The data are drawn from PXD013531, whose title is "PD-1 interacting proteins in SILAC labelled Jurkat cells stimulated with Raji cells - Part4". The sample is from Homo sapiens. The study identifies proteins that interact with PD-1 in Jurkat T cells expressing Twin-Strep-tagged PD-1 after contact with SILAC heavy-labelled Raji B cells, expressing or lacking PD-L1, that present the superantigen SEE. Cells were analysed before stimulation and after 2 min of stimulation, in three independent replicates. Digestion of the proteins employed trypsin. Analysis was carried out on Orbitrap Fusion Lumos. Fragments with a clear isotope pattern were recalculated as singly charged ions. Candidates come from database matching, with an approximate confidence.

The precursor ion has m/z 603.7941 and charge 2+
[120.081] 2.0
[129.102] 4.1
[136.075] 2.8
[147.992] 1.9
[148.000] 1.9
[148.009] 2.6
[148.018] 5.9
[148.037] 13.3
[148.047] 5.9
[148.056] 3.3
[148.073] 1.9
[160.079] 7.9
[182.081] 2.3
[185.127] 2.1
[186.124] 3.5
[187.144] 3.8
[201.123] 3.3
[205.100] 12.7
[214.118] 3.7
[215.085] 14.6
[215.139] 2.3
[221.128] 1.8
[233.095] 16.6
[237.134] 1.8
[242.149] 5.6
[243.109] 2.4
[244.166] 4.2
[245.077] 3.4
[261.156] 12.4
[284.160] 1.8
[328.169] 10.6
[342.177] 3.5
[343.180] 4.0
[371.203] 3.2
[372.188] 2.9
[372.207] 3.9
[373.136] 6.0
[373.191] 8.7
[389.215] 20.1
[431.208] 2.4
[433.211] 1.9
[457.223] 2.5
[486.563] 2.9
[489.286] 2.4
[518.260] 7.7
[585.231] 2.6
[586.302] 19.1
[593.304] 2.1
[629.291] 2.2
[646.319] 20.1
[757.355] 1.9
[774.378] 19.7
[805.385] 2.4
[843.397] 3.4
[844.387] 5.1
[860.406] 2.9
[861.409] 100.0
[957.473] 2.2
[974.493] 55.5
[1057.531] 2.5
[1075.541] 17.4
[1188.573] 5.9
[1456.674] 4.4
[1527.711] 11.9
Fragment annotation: 185.127 (y1 +R[Label:13C(6)15N(4)]), 242.149 (y2 +G), 389.215 (y3 +F), 518.260 (y4 +E), 646.319 (y5 +Q), 774.378 (y6 +Q), 861.409 (y7 +S), 431.208 (y7++), 974.493 (y8 +I), 1075.541 (y9 +T), 233.095 (b2 +MT), 433.211 (b4 +IS), 372.188 (y3-NH3), 629.291 (y5-NH3), 757.355 (y6-NH3), 843.397 (y7-H2O), 844.387 (y7-NH3), 957.473 (y8-NH3), 1057.531 (y9-H2O), 215.085 (b2-H2O), 328.169 (b3-H2O), 205.100 (a2), 187.144 (internal-TI-CO), 201.123 (internal-IS), 215.139 (internal-TI), 120.081 (imm(F))
Possible peptides:
- MTISQQEFGR[Label:13C(6)15N(4)] [high, 99%]
Modified residues: a heavy SILAC label on R10; Chemical formula: C44[13C]6H81N11[15N]4O17S; Calculated monoisotopic mass: 1205.5738 Da; Error: -0.1 ppm; Source protein: 26S proteasome non-ATPase regulatory subunit 4 (PSMD4, P55036); Position in protein: 263-272; Taxon: Homo sapiens; Measured neutral mass: 1205.574 Da; Residues the ladder does not order: none